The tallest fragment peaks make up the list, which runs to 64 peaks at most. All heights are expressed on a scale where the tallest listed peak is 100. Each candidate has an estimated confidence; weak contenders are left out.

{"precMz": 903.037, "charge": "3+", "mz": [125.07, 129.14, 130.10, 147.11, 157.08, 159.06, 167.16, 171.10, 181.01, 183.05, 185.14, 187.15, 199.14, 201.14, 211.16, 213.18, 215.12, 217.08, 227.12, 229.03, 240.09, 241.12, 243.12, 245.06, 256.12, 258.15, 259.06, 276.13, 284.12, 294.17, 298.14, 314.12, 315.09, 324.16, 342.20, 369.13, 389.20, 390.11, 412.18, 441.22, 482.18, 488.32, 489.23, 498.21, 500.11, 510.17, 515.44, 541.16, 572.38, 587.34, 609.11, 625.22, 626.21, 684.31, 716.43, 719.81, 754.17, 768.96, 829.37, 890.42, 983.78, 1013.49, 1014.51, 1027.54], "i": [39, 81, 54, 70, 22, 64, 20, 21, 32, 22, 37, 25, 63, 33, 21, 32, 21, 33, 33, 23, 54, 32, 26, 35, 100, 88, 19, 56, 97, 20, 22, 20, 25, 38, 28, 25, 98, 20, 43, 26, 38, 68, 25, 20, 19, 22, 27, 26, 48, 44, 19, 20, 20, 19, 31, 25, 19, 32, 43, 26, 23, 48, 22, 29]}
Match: EDPWQEEKEES(ph)DT(ph)DLEVVLEK
Conf.: 0.99
Calculated monoisotopic mass: 2706.0875 Da; Explained intensity: 33%; Bonds covered: 10 of 20; Protein's organism: Mus musculus; Observed mass: 2706.089 Da
Interpreted peaks: y1 at 147.11; W immonium at 159.06; a2 at 217.08; b2 at 245.06; y2 at 276.13; y5^2+ at 294.17; a3 at 314.12; b3 at 342.20; y3 at 389.20; y3 iso1 at 390.11; y4 at 488.32; y4 iso1 at 489.23; b4-H2O at 510.17; y5 at 587.34; y6 at 716.43; y12-H3PO4^2+ at 719.81; y12^2+ at 768.96; y7 at 829.37; y9-H3PO4 at 1027.54

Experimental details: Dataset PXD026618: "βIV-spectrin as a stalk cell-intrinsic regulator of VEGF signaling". Sample from Mus musculus. Sample conditions: material: endothelial cells; extract: phosphopeptide enrichment, TiO2. Instrument | Orbitrap Fusion Lumos. Expect fragment mass errors of up to 0.5 m/z.